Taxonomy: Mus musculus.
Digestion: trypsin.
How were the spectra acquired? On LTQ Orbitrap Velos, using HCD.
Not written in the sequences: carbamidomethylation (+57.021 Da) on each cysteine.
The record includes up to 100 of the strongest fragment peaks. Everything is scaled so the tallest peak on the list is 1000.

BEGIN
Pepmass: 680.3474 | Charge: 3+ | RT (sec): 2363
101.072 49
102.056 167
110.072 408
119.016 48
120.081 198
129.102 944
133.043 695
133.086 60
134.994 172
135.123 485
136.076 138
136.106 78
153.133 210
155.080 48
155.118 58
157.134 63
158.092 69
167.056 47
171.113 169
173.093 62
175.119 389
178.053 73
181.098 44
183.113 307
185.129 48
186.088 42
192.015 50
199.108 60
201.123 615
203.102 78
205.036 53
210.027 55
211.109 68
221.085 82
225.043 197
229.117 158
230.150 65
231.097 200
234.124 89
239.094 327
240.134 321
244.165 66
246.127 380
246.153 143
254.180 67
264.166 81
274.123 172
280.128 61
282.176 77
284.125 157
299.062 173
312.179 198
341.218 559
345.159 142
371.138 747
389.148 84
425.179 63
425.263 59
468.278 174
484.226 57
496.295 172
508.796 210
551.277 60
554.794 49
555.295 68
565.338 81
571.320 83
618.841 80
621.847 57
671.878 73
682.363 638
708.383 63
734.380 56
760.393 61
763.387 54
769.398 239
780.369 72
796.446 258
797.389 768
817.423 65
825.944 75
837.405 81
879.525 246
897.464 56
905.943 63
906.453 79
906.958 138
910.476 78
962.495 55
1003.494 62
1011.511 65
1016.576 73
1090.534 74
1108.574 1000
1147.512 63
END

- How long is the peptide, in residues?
  18 amino acid residues.

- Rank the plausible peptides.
  EVCLATEKPTIN[Deamidated]GEAIHR (prob. 0.99)

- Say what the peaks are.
  m/z 102.056: a1
m/z 110.072: immonium H
m/z 133.043: immonium C(cam)
m/z 158.092: y1-17
m/z 175.119: y1
m/z 201.123: a2
m/z 211.109: b2-18
m/z 229.117: b2
m/z 312.179: y2
m/z 345.159: int. CLA
m/z 371.138: b3-18
m/z 389.148: b3
m/z 425.263: y3
m/z 484.226: b4-18
m/z 496.295: y4
m/z 554.794: y10^2
m/z 555.295: y10^2+i
m/z 618.841: y11^2
m/z 682.363: y6
m/z 760.393: y14-18^2
m/z 769.398: y14^2
m/z 780.369: y7-17
m/z 797.389: y7
m/z 817.423: y15-17^2
m/z 825.944: y15^2
m/z 897.464: y16-17^2
m/z 905.943: y16^2
m/z 906.453: y16^2+i
m/z 906.958: y16^2+2i
m/z 910.476: y8
m/z 1011.511: y9
m/z 1108.574: y10

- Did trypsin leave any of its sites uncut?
  No missed cleavages.

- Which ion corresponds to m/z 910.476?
  The peak at m/z 910.476 comes from y8, that is, the last 8 residues (INGEAIHR), charge 1+.

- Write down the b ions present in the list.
  b2 and b3.